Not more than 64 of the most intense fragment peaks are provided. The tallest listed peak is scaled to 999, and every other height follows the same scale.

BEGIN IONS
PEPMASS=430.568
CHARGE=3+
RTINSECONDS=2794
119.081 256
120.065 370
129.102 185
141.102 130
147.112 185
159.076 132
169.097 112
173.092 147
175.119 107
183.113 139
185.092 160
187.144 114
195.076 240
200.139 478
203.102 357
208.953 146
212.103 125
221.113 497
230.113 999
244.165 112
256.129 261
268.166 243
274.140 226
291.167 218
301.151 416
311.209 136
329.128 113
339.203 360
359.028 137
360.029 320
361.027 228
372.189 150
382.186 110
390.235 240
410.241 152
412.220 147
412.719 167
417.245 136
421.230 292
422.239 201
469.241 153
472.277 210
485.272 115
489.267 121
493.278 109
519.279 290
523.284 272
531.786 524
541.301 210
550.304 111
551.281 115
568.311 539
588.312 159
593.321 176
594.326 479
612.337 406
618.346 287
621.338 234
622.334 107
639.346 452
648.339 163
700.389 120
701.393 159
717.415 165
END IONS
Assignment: NIC[+57.0215]K[+57.0215]VVEVGSK (favoured, 80%); alternatively [+57.0215]-NIC[+57.0215]KVVEVGSK (outside chance, 10%)
These differ only in where the modification sits.
Species: Mus musculus
Observed mass: 1288.682 Da
Annotated peaks for the first candidate: {"y1+": 147.112, "y3+": 291.167, "y4+": 390.235, "y5+": 519.279, "y6+": 618.346, "y7+": 717.415, "y9++": 531.786, "y1-H2O+": 129.102, "y3-NH3+": 274.140, "y7-NH3+": 700.389, "a2+": 200.139}

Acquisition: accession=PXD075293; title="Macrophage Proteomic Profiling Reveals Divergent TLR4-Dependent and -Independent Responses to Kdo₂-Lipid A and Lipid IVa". Origin (species): Mus musculus. Recorded for this sample: strain: immortalized bone-marrow-derived macrophages (iBMDM); material: cells; genotype: wild type; treatment: Pam3CSK4 priming then transfected Kdo2-lipid A (double stimulation); time: 6 h priming then 24 h transfection. Digestion enzyme: trypsin. How were the spectra acquired? On LTQ Orbitrap Elite, using HCD.